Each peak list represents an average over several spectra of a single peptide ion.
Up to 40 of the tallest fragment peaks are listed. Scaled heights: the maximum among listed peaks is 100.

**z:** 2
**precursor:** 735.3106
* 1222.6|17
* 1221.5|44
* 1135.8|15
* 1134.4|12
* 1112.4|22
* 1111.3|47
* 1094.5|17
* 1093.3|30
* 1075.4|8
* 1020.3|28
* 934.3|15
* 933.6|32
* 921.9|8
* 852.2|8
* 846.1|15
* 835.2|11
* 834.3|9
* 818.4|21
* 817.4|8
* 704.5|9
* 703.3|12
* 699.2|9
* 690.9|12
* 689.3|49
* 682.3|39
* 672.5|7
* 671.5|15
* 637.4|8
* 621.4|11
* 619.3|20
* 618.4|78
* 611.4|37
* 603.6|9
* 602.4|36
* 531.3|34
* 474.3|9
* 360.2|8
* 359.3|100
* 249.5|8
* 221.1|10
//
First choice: TFSNSDEASGDPSR
Probability: 0.99
Not ruled out: none found
Mods: none
Elemental formula: C58H88N18O27
From protein: Transcription initiation factor IIB (sua7, O13749)
Protein's organism: Schizosaccharomyces pombe
Residues whose order the peaks leave open: T1-F2, P12-R14
Fragment assignments: 359.3 -> y3+ | 474.3 -> y4+ | 531.3 -> y5+ | 618.4 -> y6+ | 689.3 -> y7+ | 818.4 -> y8+ | 933.6 -> y9+ | 1020.3 -> y10+ | 1134.4 -> y11+ | 1221.5 -> y12+ | 611.4 -> y12++ | 852.2 -> b8+ | 1111.3 -> b11+ | 602.4 -> y12-H2O++ | 834.3 -> b8-H2O+ | 835.2 -> b8-NH3+ | 1093.3 -> b11-H2O+ | 221.1 -> a2+ | 360.2 -> y3+ M+1 | 619.3 -> y6+ M+1 | 1112.4 -> b11+ M+1 | 1222.6 -> y12+ M+1

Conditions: The sample material stems from Schizosaccharomyces pombe. Fragmentation = CID. Expect fragment mass errors of up to 0.5 m/z.